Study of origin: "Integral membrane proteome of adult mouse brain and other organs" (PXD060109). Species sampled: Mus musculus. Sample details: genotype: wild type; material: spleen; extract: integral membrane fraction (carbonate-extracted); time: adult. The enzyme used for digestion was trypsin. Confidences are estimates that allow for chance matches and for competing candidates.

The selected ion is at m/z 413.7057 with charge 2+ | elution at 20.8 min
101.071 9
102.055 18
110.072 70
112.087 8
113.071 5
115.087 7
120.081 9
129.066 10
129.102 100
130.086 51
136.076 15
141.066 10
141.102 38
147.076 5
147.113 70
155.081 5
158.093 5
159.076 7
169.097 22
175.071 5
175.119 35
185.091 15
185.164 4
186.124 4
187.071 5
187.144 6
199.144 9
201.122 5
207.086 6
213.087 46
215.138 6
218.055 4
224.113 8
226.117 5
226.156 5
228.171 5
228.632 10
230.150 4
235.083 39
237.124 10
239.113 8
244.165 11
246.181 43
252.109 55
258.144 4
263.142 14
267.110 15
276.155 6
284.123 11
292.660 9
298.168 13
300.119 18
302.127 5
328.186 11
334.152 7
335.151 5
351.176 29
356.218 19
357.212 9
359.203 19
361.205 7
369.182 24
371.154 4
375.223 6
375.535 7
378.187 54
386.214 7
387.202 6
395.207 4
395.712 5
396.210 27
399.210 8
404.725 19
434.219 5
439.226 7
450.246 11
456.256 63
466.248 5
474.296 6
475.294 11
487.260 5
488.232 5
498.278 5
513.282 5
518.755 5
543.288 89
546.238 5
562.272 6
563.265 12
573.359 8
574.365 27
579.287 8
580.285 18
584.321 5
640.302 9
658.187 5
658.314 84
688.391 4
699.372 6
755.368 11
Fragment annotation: 175.119: y1 +R | 359.203: y3 +PS | 456.256: y4 +P | 228.632: y4(2+) | 543.288: y5 +S | 658.314: y6 +D | 755.368: y7 +P | 378.187: y7(2+) | 169.097: b2 +AP | 284.123: b3 +D | 371.154: b4 +S | 158.093: y1-17 | 439.226: y4-17 | 263.142: y5-18(2+) | 640.302: y6-18 | 369.182: y7-18(2+) | 141.102: a2 | 300.119: internal PDS | 112.087: imm. R-17
ID: APDSPPSR - 0.99
Modifications: none
Matched intensity: 32%
Bond coverage: 6 of 7
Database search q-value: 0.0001
Source protein: Leucine-rich repeat-containing protein 25 (Lrrc25, Q8K1T1)